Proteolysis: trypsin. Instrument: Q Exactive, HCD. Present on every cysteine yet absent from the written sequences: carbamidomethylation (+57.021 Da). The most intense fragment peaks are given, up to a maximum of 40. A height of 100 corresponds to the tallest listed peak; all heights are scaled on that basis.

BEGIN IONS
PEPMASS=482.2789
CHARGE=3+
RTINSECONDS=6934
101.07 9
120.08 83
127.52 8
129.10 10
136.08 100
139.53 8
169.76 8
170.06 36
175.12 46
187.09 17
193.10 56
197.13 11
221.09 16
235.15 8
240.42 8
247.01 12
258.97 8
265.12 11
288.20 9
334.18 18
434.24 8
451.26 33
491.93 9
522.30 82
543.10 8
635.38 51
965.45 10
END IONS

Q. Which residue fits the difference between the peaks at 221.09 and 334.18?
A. A difference of 113.09 is observed; it matches leucine or isoleucine (L/I), residue mass 113.08.

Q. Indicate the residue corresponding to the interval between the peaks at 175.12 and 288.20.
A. Between the peaks lies a gap of 113.08, matching leucine or isoleucine (L/I), for which the residue mass is 113.08.

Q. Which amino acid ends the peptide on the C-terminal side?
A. R, that is, arginine.

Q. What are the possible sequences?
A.
1) GYLLTYVIAYIR, probability 99%

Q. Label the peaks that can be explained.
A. Y immonium at 136.08, y1 at 175.12, a2 at 193.10, b2 at 221.09, internal-TY at 265.12, y2 at 288.20, b3 at 334.18, y3-NH3 at 434.24, y3 at 451.26, y4 at 522.30, y5 at 635.38

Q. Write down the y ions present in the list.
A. y1, y2, y3, y4 and y5.

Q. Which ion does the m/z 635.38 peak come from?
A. The peak at m/z 635.38 is assigned to y5, which represents the last 5 residues (IAYIR), charge 1+.

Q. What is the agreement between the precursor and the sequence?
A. The mass error is +1.6 ppm, as the calculated m/z is 482.2781.

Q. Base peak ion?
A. The m/z 136.08 peak is Y immonium, meaning the immonium ion of tyrosine.